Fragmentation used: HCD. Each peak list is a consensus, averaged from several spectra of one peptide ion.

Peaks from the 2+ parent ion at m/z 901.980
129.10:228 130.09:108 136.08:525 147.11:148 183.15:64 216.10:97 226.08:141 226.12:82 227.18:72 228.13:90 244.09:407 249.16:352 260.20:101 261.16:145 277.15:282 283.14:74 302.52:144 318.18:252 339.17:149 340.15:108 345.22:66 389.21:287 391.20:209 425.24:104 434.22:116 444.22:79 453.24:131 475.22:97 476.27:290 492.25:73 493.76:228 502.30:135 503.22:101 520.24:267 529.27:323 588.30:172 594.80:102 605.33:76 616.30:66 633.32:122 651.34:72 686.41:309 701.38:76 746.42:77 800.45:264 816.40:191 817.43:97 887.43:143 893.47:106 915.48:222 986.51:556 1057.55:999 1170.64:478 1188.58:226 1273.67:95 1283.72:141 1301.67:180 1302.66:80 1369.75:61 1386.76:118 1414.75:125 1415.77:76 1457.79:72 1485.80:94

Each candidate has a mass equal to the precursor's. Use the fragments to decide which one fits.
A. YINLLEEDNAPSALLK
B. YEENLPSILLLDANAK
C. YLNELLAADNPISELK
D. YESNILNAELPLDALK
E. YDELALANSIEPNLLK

C, that is, YLNELLAADNPISELK.

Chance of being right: 0.99
Identified fragments:
mz,ion
147.11,y1
260.20,y2
476.27,y4
686.41,y6
800.45,y7
915.48,y8
986.51,y9
493.76,y9²⁺
1057.55,y10
529.27,y10²⁺
1170.64,y11
1283.72,y12
277.15,b2
391.20,b3
520.24,b4
633.32,b5
129.10,y1-H2O
130.09,y1-NH3
503.22,b4-NH3
616.30,b5-NH3
249.16,a2
492.25,a4
605.33,a5
893.47,prec-NH3²⁺
216.10,NE-CO internal
226.08,NE-H2O internal
227.18,LL internal
228.13,LN internal
244.09,NE internal
136.08,Y immonium